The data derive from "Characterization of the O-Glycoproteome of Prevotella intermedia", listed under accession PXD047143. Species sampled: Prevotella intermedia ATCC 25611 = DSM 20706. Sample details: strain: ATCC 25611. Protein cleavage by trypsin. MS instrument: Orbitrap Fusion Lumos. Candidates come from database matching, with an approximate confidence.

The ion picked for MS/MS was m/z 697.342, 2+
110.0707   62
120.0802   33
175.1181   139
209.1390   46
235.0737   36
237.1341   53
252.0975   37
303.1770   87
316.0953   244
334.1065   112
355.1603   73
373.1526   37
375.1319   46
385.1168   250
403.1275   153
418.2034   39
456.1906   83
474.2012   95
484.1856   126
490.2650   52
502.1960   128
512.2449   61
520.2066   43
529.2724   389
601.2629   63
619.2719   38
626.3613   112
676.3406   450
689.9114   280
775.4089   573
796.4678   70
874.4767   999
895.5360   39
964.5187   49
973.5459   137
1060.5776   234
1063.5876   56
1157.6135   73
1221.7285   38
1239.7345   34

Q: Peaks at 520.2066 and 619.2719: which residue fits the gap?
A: The residue mass of valine (V) is 99.0684, which matches the gap of 99.0653.

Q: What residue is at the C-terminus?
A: Residue: arginine (R).

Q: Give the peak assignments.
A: 175.12 (y1), 303.18 (y3), 529.27 (y5), 676.34 (y6), 775.41 (y7), 874.48 (y8), 973.55 (y9), 1060.58 (y10), 334.11 (b3), 520.21 (b5), 619.27 (b6), 512.24 (y5-NH3), 316.10 (b3-H2O), 403.13 (b4-H2O), 502.20 (b5-H2O), 601.26 (b6-H2O), 235.07 (M(+15.99)S internal), 355.16 (PEGA internal), 120.08 (imm F)

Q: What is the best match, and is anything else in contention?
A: EGM(+15.99)SVVVFPEGAR
Posterior probability: 99%

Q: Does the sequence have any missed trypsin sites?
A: Zero.

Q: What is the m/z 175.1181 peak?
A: m/z 175.1181 corresponds to y1, i.e. the last residue (R), charge 1+.

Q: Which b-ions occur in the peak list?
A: b3, b5 and b6.

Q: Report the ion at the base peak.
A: That's y8 at m/z 874.4767, in other words the last 8 residues (VVFPEGAR), charge 1+.